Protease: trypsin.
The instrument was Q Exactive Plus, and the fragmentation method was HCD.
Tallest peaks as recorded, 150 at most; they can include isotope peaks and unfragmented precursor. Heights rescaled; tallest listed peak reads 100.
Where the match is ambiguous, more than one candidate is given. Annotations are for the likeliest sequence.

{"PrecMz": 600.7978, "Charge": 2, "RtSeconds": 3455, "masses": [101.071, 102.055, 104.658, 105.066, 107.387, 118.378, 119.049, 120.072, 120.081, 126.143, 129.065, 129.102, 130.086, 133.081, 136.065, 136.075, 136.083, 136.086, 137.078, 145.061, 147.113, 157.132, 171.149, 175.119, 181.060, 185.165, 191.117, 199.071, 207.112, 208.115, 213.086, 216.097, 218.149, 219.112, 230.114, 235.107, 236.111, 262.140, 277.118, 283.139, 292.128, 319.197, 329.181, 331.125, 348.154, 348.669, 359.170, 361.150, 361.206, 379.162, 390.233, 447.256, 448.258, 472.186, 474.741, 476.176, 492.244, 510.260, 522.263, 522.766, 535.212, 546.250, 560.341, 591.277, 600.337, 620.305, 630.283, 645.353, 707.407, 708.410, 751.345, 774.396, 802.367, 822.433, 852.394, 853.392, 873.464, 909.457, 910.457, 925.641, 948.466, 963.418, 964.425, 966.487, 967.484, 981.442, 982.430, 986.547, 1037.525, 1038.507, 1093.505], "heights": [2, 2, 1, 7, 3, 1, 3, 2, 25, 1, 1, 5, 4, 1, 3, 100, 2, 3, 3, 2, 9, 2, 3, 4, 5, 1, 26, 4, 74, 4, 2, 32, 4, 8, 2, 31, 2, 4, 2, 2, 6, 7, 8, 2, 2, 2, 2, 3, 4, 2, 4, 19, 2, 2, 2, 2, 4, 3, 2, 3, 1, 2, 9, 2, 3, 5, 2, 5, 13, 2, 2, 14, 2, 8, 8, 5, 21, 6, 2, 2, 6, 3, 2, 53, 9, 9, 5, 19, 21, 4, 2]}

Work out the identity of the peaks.
internal AG-CO at 101.07, F immonium at 120.08, internal AG at 129.07, y1-H2O+ at 129.10, y1-NH3+ at 130.09, Y immonium at 136.08, Y immonium 13C at 137.08, internal GS at 145.06, y1+ at 147.11, a2+ at 207.11, a2+ 13C at 208.12, internal AGS at 216.10, y2+ at 218.15, internal GAT at 230.11, b2+ at 235.11, b2+ 13C at 236.11, b3+ at 292.13, y3+ at 319.20, internal AGSD at 331.13, b4-H2O+ at 361.15, b4+ at 379.16, y4+ at 390.23, y5+ at 447.26, y5+ 13C at 448.26, y10-H2O++ at 474.74, b5-H2O+ at 476.18, y11-H2O++ at 510.26, y6+ at 560.34, y7+ at 707.41, y7+ 13C at 708.41, y8+ at 822.43, y9+ at 909.46, y9+ 13C at 910.46, y10+ at 966.49, y10+ 13C at 967.48, y11+ at 1037.53

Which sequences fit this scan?
YAGSDFLGATAK
Certainty: confident
Close rivals: n/a
Likely also present: AFETMQMVDK (2+, m/z 600.28): b2+ at 219.11, y2+ at 262.14, b3+ at 348.15, y3+ at 361.21, y4+ at 492.24, y5+ at 620.31, y6+ at 751.35, y7+ at 852.39